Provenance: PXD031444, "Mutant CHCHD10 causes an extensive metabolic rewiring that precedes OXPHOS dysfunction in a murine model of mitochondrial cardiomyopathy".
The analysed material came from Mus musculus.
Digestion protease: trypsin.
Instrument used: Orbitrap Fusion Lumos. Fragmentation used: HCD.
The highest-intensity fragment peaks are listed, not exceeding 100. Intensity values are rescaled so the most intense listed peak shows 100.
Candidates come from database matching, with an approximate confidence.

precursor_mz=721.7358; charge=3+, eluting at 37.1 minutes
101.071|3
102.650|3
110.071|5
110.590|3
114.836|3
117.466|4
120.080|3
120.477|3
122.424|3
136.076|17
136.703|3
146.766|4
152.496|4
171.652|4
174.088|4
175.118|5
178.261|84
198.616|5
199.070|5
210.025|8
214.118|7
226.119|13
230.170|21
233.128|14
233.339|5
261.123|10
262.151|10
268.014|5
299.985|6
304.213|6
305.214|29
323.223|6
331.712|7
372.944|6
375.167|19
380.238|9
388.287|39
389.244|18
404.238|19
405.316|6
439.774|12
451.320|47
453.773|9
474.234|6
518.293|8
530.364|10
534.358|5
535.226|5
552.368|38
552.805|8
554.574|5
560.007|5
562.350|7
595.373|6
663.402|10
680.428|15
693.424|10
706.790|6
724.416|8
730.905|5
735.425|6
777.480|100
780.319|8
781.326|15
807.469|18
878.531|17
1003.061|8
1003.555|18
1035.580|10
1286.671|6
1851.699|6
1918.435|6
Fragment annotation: 777.480 (y4), 451.320 (y1), 552.368 (y2), 305.214 (tag ion), 404.238 (b4++), 375.167 (int(PYN)), 807.469 (b4), 389.244 (y4++), 136.076 (immonium Y), 878.531 (y5), 680.428 (y3), 233.128 (int(PY-CO)), 226.119 (int(PQ)), 1035.580 (b6), 663.402 (y3-NH3), 261.123 (int(PY)), 530.364 (b2), 693.424 (b3), 453.773 (b5++), 380.238 (y4-H2O++), 518.293 (b6++), 552.805 (b7-H2O++), 214.118 (int(NV)), 331.712 (y3-H2O++), 474.234 (int(PYNV)), 405.316 (a1), 534.358 (y2-H2O), 101.071 (immonium Q)
Interpretation: K(+304.21)PYNVESYTPQTK(+304.21) - highly likely, 95%; (+304.21)-KPYNVESYTPQTK(+304.21) - less likely, 5%
Modified residues: a TMTpro tag on K1 and a TMTpro tag on K13; Intensity explained: 55%; Protein: Complement component C8 beta chain (C8b, Q8BH35); Neutral mass: 2162.186 Da; Residues the ladder does not order: K1-P2, S7-Y8